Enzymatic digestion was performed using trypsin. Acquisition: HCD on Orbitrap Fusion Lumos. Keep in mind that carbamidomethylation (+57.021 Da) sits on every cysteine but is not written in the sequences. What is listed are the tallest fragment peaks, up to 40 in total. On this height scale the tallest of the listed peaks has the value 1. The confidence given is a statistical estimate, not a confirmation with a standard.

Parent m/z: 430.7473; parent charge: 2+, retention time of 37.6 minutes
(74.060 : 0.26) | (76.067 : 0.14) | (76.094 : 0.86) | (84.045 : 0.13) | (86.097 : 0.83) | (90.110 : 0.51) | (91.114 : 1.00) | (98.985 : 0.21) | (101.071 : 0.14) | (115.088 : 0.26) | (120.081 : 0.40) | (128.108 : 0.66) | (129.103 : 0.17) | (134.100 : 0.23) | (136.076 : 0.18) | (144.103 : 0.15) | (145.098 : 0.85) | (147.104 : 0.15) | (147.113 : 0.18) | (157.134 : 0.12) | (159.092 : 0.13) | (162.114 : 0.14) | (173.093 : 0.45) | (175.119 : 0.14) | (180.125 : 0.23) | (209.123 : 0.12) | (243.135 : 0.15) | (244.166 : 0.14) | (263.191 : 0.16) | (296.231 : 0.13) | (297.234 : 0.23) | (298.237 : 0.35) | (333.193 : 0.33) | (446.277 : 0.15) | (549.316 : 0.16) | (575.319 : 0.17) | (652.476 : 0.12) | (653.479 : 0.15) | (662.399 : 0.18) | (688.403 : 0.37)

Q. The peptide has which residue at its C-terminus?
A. Lysine (K)

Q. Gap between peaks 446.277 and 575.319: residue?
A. A gap of 129.042 fits glutamate (E), residue mass 129.043.

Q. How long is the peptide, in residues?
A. Residues: 7.

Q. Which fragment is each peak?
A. a1 74.060; imm E-H2O 84.045; imm L/I 86.097; y1-H2O 129.103; a2 145.098; y1 147.113; imm W 159.092; b2 173.093; y2 333.193; y3 446.277; y4 575.319; y5 688.403

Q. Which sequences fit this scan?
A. TALEIWK
Conf.: 95%

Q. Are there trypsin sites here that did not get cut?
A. No missed sites.

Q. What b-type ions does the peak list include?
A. b2.

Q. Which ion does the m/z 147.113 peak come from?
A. The peak at m/z 147.113 is y1: the last residue (K), charge 1+.

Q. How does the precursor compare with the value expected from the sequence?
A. With a calculated m/z of 430.7475, the error comes to -0.4 ppm.